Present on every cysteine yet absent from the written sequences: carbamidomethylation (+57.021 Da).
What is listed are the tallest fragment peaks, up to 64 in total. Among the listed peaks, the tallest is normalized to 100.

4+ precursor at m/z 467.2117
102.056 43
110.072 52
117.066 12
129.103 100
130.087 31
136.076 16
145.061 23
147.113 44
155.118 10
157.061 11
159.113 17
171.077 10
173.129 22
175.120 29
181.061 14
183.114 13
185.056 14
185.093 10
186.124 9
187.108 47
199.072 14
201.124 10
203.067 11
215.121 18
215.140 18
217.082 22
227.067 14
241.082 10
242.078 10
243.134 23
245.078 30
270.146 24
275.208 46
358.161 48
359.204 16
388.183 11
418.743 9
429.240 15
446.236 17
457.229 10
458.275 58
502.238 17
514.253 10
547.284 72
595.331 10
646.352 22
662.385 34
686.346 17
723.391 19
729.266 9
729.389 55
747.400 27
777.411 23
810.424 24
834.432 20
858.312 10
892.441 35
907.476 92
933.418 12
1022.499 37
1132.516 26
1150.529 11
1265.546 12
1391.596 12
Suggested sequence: IEDVGSDEEDDSGKDKK (0.99)
Modified residues: none
Calculated mass: 1864.8174 Da
Precursor mass error: +0.2 ppm
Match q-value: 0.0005
Precursor neutral mass: 1864.818 Da
Assigned peaks:
102.056,Imm-E
129.103,y1-H2O
130.087,y1-NH3
147.113,y1
187.108,y3-NH3²⁺
215.140,a2
243.134,b2
275.208,y2
358.161,b3
388.183,internal DSGK
457.229,b4
502.238,y9-H2O²⁺
514.253,b5
662.385,y6
777.411,y7
892.441,y8
933.418,precursor²⁺
1132.516,y10-H2O
1150.529,y10
1265.546,y11
1391.596,y13-H2O

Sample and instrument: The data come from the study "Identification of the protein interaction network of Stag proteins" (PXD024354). Sample origin: Homo sapiens. Experimental condition: strain: HCT116 RAD21-mAID-mClover OsTIR1; material: chromatin-bound protein immunoprecipitate. Proteolytic enzyme: trypsin. Instrument = Q Exactive. Multiply charged fragments may be listed at their singly charged m/z, since the data were charge-deconvoluted.